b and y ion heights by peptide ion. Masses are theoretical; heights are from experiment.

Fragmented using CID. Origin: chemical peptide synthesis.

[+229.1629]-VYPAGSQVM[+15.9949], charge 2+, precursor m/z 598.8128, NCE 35
265.122 = 0.382 = y2; 329.239 = 0.092 = b1
393.180 = 0.118 = y3; 480.212 = 0.211 = y4
492.302 = 0.540 = b2; 537.234 = 0.145 = y5
660.392 = 0.158 = b4; 705.324 = 0.500 = y7
717.413 = 0.105 = b5; 804.445 = 0.224 = b6
868.387 = 0.105 = y8; 932.504 = 0.776 = b7
1031.572 = 1.000 = b8

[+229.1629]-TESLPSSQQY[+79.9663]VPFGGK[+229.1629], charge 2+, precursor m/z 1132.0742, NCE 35
331.218 = 0.020 = b1; 376.276 = 0.030 = y1
433.297 = 0.040 = y2; 460.260 = 0.130 = b2
490.319 = 0.120 = y3; 547.292 = 0.180 = b3
637.387 = 0.030 = y4; 660.377 = 0.390 = b4
734.440 = 1.000 = y5; 757.429 = 0.020 = b5
802.390 = 0.020 = y12^2; 833.508 = 0.130 = y6
844.461 = 0.060 = b6; 902.448 = 0.020 = y14^2
931.493 = 0.040 = b7; 1059.552 = 0.090 = b8
1076.538 = 0.060 = y7; 1187.611 = 0.140 = b9
1332.655 = 0.020 = y9; 1419.687 = 0.060 = y10
1430.640 = 0.100 = b10; 1506.719 = 0.080 = y11
1529.709 = 0.410 = b11; 1603.772 = 0.460 = y12
1716.856 = 0.030 = y13; 1773.830 = 0.050 = b13
1803.888 = 0.070 = y14; 1830.851 = 0.020 = b14
1887.873 = 0.020 = b15

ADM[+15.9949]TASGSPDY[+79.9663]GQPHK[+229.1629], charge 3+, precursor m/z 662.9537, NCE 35
257.171 = 0.010 = y2^2; 305.697 = 0.020 = y3^2
334.107 = 0.050 = b3; 376.276 = 0.090 = y1
398.237 = 0.020 = y5^2; 435.154 = 0.040 = b4
506.192 = 0.140 = b5; 513.335 = 0.040 = y2
519.752 = 0.090 = y6^2; 577.266 = 0.110 = y7^2
593.224 = 0.080 = b6; 610.387 = 0.170 = y3
625.792 = 0.350 = y8^2; 650.245 = 0.050 = b7
669.308 = 0.030 = y9^2; 697.819 = 0.560 = y10^2
737.277 = 0.130 = b8; 738.446 = 0.020 = y4
741.335 = 1.000 = y11^2; 776.853 = 0.220 = y12^2
795.467 = 0.010 = y5; 827.377 = 0.170 = y13^2
834.330 = 0.020 = b9; 949.357 = 0.020 = b10

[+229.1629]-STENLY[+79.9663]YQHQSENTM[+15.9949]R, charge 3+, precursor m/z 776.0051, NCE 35
317.202 = 0.070 = b1; 322.154 = 0.030 = y2
333.647 = 0.010 = y5^2; 377.163 = 0.030 = y6^2
418.250 = 0.060 = b2; 423.202 = 0.080 = y3
441.193 = 0.030 = y7^2; 509.722 = 0.470 = y8^2
537.245 = 0.240 = y4; 547.292 = 0.240 = b3
573.751 = 0.030 = y9^2; 655.283 = 0.120 = y10^2
661.335 = 0.540 = b4; 666.288 = 0.220 = y5
723.319 = 1.000 = b9^2; 753.320 = 0.880 = y6
787.348 = 0.730 = b10^2; 830.864 = 0.190 = b11^2
833.340 = 0.060 = y12^2; 881.378 = 0.780 = y7
890.361 = 0.150 = y13^2; 895.385 = 0.360 = b12^2
952.407 = 0.330 = b13^2; 954.883 = 0.350 = y14^2
1002.931 = 0.090 = b14^2; 1005.407 = 0.080 = y15^2
1017.449 = 0.780 = b6; 1018.437 = 0.750 = y8
1076.448 = 0.200 = b15^2; 1146.496 = 0.090 = y9
1180.512 = 0.290 = b7; 1308.571 = 0.760 = b8
1309.559 = 0.430 = y10; 1445.630 = 0.040 = b9

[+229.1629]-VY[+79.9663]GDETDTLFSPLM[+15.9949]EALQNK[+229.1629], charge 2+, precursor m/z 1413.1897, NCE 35
490.319 = 0.110 = y2; 572.268 = 0.070 = b2
618.377 = 0.110 = y3; 629.290 = 0.020 = b3
731.461 = 0.140 = y4; 744.317 = 0.420 = b4
802.498 = 0.170 = y5; 873.359 = 0.120 = b5
926.490 = 0.010 = y14^2; 931.541 = 0.140 = y6
974.407 = 0.050 = b6; 1041.535 = 0.020 = y16^2
1078.576 = 0.100 = y7; 1089.434 = 1.000 = b7
1099.048 = 0.020 = y17^2; 1127.559 = 0.090 = y18^2
1190.482 = 0.040 = b8; 1191.661 = 0.070 = y8
1249.074 = 0.130 = y19^2; 1288.713 = 0.570 = y9
1303.566 = 0.150 = b9; 1375.745 = 0.770 = y10
1450.634 = 0.460 = b10; 1522.814 = 0.260 = y11
1537.666 = 0.060 = b11; 1635.898 = 0.130 = y12
1736.945 = 0.300 = y13; 1747.803 = 0.090 = b13
1851.972 = 0.050 = y14; 1894.838 = 0.020 = b14
1953.020 = 0.050 = y15

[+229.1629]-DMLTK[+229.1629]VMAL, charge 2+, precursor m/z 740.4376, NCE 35
345.197 = 0.120 = b1; 476.238 = 0.080 = b2
502.822 = 0.030 = y7^2; 524.317 = 0.370 = b5^2
573.852 = 0.670 = b6^2; 589.322 = 0.080 = b3
639.372 = 1.000 = b7^2; 674.890 = 0.790 = b8^2
690.369 = 0.050 = b4; 790.506 = 0.050 = y5
891.553 = 0.120 = y6; 1004.638 = 0.070 = y7
1047.627 = 0.010 = b5; 1135.678 = 0.090 = y8
1146.696 = 0.020 = b6

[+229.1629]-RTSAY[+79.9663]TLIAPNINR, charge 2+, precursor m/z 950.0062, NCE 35
289.162 = 0.010 = y2; 386.271 = 0.080 = b1
402.246 = 0.020 = y3; 487.319 = 0.030 = b2
516.289 = 0.010 = y4; 574.351 = 0.030 = b3
608.320 = 0.020 = b8^2; 613.342 = 0.430 = y5
627.816 = 0.010 = y10^2; 643.839 = 0.010 = b9^2
645.388 = 0.020 = b4; 663.334 = 0.030 = y11^2
684.379 = 0.490 = y6; 749.387 = 0.010 = b11^2
797.463 = 0.110 = y7; 805.929 = 0.020 = b12^2
862.950 = 0.080 = b13^2; 888.418 = 0.080 = b5
910.547 = 1.000 = y8; 989.465 = 0.020 = b6
1011.595 = 0.040 = y9; 1102.550 = 0.080 = b7
1215.634 = 0.340 = b8; 1254.624 = 0.020 = y10
1286.671 = 0.350 = b9; 1325.661 = 0.050 = y11
1412.693 = 0.070 = y12; 1497.766 = 0.030 = b11
1513.741 = 0.090 = y13; 1610.850 = 0.020 = b12
1724.893 = 0.040 = b13

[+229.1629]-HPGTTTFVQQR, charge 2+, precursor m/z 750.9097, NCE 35
339.190 = 0.120 = y5^2; 367.229 = 0.310 = b1
530.305 = 0.010 = y4; 535.795 = 0.020 = b8^2
567.799 = 0.010 = y10^2; 599.825 = 0.010 = b9^2
663.854 = 0.020 = b10^2; 677.373 = 0.020 = y5
723.399 = 0.020 = b5; 778.421 = 0.010 = y6
879.468 = 0.020 = y7; 971.515 = 0.030 = b7
980.516 = 0.020 = y8; 1037.537 = 0.030 = y9
1070.583 = 0.040 = b8; 1134.590 = 1.000 = y10
1198.642 = 0.010 = b9; 1326.700 = 0.030 = b10

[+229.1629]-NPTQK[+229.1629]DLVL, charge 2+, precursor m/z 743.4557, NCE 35
344.213 = 0.180 = b1; 514.319 = 0.110 = b5^2
523.326 = 0.010 = y7^2; 542.314 = 0.020 = b3
571.832 = 0.960 = b6^2; 628.374 = 0.680 = b7^2
670.372 = 0.050 = b4; 677.908 = 1.000 = b8^2
816.539 = 0.030 = y5; 944.598 = 0.020 = y6
1045.646 = 0.020 = y7; 1142.657 = 0.290 = b6
1255.741 = 0.010 = b7

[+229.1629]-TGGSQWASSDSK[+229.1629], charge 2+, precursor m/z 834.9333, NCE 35
331.218 = 0.060 = b1; 376.276 = 0.120 = y1
388.239 = 0.020 = b2; 445.261 = 0.080 = b3
463.308 = 1.000 = y2; 505.261 = 0.040 = y7^2
532.293 = 0.080 = b4; 578.335 = 0.060 = y3
612.807 = 0.020 = y9^2; 660.351 = 0.240 = b5
665.367 = 0.140 = y4; 669.828 = 0.020 = y11^2
752.399 = 0.280 = y5; 823.436 = 0.180 = y6
846.431 = 0.140 = b6; 917.468 = 0.240 = b7
1004.500 = 0.160 = b8; 1009.515 = 0.220 = y7
1091.532 = 0.040 = b9; 1137.574 = 0.040 = y8
1206.559 = 0.960 = b10; 1224.606 = 0.040 = y9
1281.627 = 0.040 = y10; 1293.591 = 0.060 = b11
1338.649 = 0.140 = y11

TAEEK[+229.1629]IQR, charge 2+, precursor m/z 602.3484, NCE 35
173.092 = 0.010 = b2; 175.119 = 0.080 = y1
302.135 = 0.020 = b3; 303.178 = 0.060 = y2
387.263 = 0.910 = y4^2; 394.721 = 0.060 = b5^2
416.262 = 0.070 = y3; 431.177 = 0.020 = b4
451.785 = 1.000 = y5^2; 515.293 = 0.060 = b7^2
516.306 = 0.290 = y6^2; 551.825 = 0.180 = y7^2
773.519 = 0.050 = y4; 788.435 = 0.200 = b5
901.519 = 0.220 = b6; 902.562 = 0.150 = y5
1029.578 = 0.400 = b7; 1031.605 = 0.150 = y6

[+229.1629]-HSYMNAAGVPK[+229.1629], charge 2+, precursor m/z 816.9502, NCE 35
367.229 = 0.080 = b1; 376.276 = 0.200 = y1
386.250 = 0.020 = y6^2; 431.708 = 0.010 = b5^2
454.261 = 0.050 = b2; 467.226 = 0.030 = b6^2
473.328 = 1.000 = y2; 502.745 = 0.030 = b7^2
531.255 = 0.040 = b8^2; 572.397 = 0.060 = y3
590.323 = 0.020 = y9^2; 617.324 = 0.100 = b3
629.418 = 0.180 = y4; 633.839 = 0.010 = y10^2
700.456 = 0.150 = y5; 748.365 = 0.130 = b4
771.493 = 0.140 = y6; 862.408 = 0.120 = b5
885.536 = 0.100 = y7; 933.445 = 0.150 = b6
1004.482 = 0.200 = b7; 1016.576 = 0.110 = y8
1061.504 = 0.220 = b8; 1160.572 = 0.680 = b9
1179.639 = 0.070 = y9; 1257.625 = 0.070 = b10
1266.671 = 0.110 = y10

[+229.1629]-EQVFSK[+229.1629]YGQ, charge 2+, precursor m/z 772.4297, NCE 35
359.213 = 0.180 = b1; 479.763 = 0.020 = y6^2
487.271 = 0.290 = b2; 529.298 = 0.020 = y7^2
586.340 = 0.260 = b3; 589.353 = 0.500 = b6^2
593.327 = 0.030 = y8^2; 670.884 = 0.650 = b7^2
699.395 = 1.000 = b8^2; 724.419 = 0.180 = y4
733.408 = 0.260 = b4; 811.451 = 0.290 = y5
820.440 = 0.080 = b5; 958.520 = 0.440 = y6
1057.588 = 0.210 = y7; 1177.698 = 0.010 = b6
1185.646 = 0.210 = y8; 1340.761 = 0.020 = b7
1397.783 = 0.010 = b8